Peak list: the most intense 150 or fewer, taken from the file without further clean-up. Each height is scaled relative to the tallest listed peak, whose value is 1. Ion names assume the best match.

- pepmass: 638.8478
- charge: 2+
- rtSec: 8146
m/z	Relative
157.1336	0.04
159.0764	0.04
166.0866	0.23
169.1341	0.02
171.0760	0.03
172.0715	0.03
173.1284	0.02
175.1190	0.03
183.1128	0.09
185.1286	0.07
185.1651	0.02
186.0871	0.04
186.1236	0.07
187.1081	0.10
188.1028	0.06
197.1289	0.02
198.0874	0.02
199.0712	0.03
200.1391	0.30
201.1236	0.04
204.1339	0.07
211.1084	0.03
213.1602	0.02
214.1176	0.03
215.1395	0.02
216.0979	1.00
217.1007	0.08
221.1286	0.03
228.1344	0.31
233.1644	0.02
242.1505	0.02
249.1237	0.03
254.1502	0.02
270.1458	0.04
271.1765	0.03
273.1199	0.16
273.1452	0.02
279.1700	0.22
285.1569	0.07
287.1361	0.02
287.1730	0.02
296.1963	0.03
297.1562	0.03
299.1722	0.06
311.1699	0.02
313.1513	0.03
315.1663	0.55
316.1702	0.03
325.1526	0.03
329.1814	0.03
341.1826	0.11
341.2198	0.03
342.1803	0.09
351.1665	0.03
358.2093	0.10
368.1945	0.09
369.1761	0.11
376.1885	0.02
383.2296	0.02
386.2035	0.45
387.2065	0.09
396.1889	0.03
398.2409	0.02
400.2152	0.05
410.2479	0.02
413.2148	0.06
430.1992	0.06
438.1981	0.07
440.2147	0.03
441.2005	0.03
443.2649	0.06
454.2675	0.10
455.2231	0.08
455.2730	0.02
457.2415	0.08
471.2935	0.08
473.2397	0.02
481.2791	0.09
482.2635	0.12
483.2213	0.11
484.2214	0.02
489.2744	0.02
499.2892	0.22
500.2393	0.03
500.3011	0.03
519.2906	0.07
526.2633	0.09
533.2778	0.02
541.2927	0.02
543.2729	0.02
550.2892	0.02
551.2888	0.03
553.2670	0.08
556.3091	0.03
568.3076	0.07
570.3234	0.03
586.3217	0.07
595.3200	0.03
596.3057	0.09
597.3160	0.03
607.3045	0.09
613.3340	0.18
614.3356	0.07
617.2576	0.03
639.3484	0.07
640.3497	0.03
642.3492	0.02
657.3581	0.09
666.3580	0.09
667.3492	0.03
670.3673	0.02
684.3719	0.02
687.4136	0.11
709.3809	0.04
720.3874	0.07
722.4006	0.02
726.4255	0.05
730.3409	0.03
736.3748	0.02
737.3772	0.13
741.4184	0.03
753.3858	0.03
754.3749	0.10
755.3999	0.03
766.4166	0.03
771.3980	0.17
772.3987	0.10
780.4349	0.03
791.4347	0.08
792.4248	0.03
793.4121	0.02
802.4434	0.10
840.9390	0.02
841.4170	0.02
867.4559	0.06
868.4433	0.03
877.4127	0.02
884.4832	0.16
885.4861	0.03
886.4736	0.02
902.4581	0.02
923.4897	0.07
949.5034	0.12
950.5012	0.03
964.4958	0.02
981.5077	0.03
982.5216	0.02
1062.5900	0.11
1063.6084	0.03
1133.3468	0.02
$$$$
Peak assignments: 157.1336 internal AL-CO | 159.0764 internal SA | 166.0866 y1 | 173.1284 internal LS-CO | 183.1128 internal LS-H2O | 185.1286 internal AL | 186.0871 internal AN | 186.1236 internal NV-CO | 188.1028 a2 | 198.0874 b2-H2O | 199.0712 b2-NH3 | 200.1391 internal NL-CO | 201.1236 internal LS | 214.1176 internal NV | 216.0979 b2 | 217.1007 b2 isotope | 228.1344 internal NL | 273.1199 internal SAN | 279.1700 y2 | 285.1569 internal NVA | 287.1730 a3 | 297.1562 b3-H2O | 299.1722 internal ANL | 315.1663 b3 | 316.1702 b3 isotope | 341.2198 internal LNL | 358.2093 a4 | 368.1945 b4-H2O | 369.1761 b4-NH3 | 376.1885 y3-NH3 | 386.2035 b4 | 387.2065 b4 isotope | 398.2409 internal NVAL | 413.2148 internal ANLN | 471.2935 a5 | 481.2791 b5-H2O | 482.2635 b5-NH3 | 489.2744 y4-NH3 | 499.2892 b5 | 568.3076 b6-H2O | 586.3217 b6 | 657.3581 b7 | 753.3858 b8-H2O | 754.3749 b8-NH3 | 771.3980 b8 | 772.3987 b8 isotope | 867.4559 b9-NH3 | 884.4832 b9 | 885.4861 b9 isotope | 981.5077 b10-NH3
Suggested sequence: TNVALSANLNLF (0.99)
Modifications: none
Elemental formula: C57H93N15O18
Backbone bonds with an ion: 10 of 11
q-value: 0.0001
Observed mass: 1275.681 Da
Residues the ladder does not order: T1-N2
Further peaks fit a co-eluting peptide: IVVDTNVILFDSQAILR, charge 3, m/z 639.37; its peaks: 175.1190 y1 | 213.1602 b2 | 642.3492 b6 | 687.4136 y6 | 741.4184 b7 | 802.4434 y7 | 1062.5900 y9

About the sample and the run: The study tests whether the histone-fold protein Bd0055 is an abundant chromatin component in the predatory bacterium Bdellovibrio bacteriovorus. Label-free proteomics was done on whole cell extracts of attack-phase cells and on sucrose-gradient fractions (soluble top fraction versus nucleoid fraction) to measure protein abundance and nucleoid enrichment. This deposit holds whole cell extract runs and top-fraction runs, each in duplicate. Sample details: organism: Bdellovibrio bacteriovorus; material: cells; extract: whole cell extract; method: Q Exactive, HCD, 120 min gradient. Protein cleavage by trypsin. Tandem mass spectra were obtained by HCD.